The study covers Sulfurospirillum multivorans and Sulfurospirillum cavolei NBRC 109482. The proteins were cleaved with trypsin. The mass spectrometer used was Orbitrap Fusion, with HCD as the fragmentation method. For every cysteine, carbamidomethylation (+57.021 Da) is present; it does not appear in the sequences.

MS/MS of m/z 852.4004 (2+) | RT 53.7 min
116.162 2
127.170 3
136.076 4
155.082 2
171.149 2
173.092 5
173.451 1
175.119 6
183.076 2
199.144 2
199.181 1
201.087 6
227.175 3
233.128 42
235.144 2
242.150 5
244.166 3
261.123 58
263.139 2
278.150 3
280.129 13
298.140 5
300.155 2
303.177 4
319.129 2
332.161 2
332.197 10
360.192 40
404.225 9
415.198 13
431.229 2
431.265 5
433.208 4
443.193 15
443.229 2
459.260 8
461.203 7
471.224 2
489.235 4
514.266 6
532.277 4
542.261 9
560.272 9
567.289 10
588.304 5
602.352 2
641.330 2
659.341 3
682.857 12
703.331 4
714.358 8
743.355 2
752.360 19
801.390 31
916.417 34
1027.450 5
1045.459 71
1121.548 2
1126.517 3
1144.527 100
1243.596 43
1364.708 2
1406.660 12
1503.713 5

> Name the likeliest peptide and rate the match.
EAPYVVEDSFYTQR - near certain, 99%

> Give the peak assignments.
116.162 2 n/a
127.170 3 n/a
136.076 4 Y immonium
155.082 2 n/a
171.149 2 internal VV-CO
173.092 5 a2+
173.451 1 n/a
175.119 6 y1+
183.076 2 b2-H2O+
199.144 2 internal VV
199.181 1 n/a
201.087 6 b2+
227.175 3 n/a
233.128 42 internal PY-CO
235.144 2 internal YV-CO
242.150 5 n/a
244.166 3 n/a
261.123 58 internal PY
263.139 2 internal YV
278.150 3 n/a
280.129 13 b3-H2O+
298.140 5 b3+
300.155 2 n/a
303.177 4 y2+
319.129 2 n/a
332.161 2 internal APY
332.197 10 n/a
360.192 40 internal PYV
404.225 9 y3+
415.198 13 n/a
431.229 2 internal APYV
431.265 5 n/a
433.208 4 a4+
443.193 15 b4-H2O+
443.229 2 n/a
459.260 8 internal PYVV
461.203 7 b4+
471.224 2 n/a
489.235 4 n/a
514.266 6 n/a
532.277 4 a5+
542.261 9 b5-H2O+
560.272 9 b5+
567.289 10 y4+
588.304 5 internal PYVVE
602.352 2 n/a
641.330 2 b6-H2O+
659.341 3 b6+
682.857 12 n/a
703.331 4 internal PYVVED
714.358 8 y5+
743.355 2 y12-H2O++
752.360 19 y12++
801.390 31 y6+
916.417 34 y7+
1027.450 5 y8-H2O+
1045.459 71 y8+
1121.548 2 n/a
1126.517 3 y9-H2O+
1144.527 100 y9+
1243.596 43 y10+
1364.708 2 n/a
1406.660 12 y11+
1503.713 5 y12+

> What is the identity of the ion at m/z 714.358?
That peak, m/z 714.358, is y5+: the last 5 residues (FYTQR), charge 1+.